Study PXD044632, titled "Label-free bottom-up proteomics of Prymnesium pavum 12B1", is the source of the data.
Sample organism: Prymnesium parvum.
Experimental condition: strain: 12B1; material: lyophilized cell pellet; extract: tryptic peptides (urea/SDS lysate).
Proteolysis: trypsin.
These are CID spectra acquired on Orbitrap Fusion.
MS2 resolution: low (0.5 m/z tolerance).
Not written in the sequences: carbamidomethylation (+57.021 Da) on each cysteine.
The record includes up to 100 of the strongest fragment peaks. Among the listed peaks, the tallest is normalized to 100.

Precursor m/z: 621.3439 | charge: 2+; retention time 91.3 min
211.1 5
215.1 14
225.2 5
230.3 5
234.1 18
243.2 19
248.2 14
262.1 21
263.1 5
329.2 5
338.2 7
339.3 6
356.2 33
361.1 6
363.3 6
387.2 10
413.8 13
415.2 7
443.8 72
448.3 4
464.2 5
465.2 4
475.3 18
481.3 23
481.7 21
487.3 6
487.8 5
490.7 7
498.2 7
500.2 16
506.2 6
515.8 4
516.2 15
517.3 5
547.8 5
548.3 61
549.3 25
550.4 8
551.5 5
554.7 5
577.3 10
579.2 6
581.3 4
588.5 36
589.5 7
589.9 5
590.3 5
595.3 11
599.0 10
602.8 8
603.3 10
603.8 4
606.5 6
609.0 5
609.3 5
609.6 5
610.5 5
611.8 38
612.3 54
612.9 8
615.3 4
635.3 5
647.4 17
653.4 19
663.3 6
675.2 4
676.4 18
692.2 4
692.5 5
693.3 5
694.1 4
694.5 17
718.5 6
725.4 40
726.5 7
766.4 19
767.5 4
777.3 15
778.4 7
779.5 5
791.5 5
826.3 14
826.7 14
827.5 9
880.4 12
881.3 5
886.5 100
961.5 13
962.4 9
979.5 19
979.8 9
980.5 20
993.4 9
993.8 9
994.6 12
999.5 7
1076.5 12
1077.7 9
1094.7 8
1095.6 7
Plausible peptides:
1. ELLPAAVPEFR, near certain, 99%
Modified residues: none
Molecular formula: C58H92N14O16
Precursor error: -6.7 ppm
Backbone bonds with an ion: 6 of 10
Taxon: Prymnesium parvum
Residues the ladder does not order: E1-L2, P4-A5, E9-R11
Explained peaks: 215.1 a2; 225.2 b2-H2O; 243.2 b2; 338.2 b3-H2O; 356.2 b3; 443.8 y8++; 500.2 y9++; 506.2 b5-H2O; 548.3 y4; 549.3 y4 13C; 577.3 b6-H2O; 595.3 b6; 612.3 precursor-H2O++; 647.4 y5; 676.4 b7-H2O; 694.5 b7; 718.5 y6; 791.5 b8; 886.5 y8; 999.5 y9; 1094.7 y10-H2O